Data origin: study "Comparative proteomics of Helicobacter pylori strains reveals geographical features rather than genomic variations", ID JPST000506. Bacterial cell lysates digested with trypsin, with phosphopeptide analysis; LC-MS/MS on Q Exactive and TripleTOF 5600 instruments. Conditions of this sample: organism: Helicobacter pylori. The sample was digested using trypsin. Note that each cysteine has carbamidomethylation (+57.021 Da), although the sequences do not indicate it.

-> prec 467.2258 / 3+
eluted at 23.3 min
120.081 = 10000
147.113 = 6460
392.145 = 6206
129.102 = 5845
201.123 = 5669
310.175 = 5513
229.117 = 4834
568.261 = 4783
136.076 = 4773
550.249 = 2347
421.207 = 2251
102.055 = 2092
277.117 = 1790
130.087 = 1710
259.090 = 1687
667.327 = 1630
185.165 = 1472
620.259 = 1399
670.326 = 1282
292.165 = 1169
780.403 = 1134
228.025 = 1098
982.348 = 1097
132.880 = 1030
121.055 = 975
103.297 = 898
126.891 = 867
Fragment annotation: y1 +K = 147.113, y2 +Y = 310.175, y4 +EE = 568.261, y5 +V = 667.327, y6 +L = 780.403, b2 +VE = 229.117, b5 +FED = 620.259, y1-H2O = 129.102, y1-NH3 = 130.087, y2-H2O = 292.165, y3-H2O = 421.207, y4-H2O = 550.249, a2 = 201.123, int EE = 259.090, int EF = 277.117, int FED = 392.145, immonium E = 102.055, immonium F = 120.081, immonium Y = 136.076
Peptide candidates:
1) VEFEDLVEEYK	99%
Explained intensity: 89% | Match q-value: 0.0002 | Observed mass: 1398.656 Da | Stretches of unproven order: V1-E2, F3-D5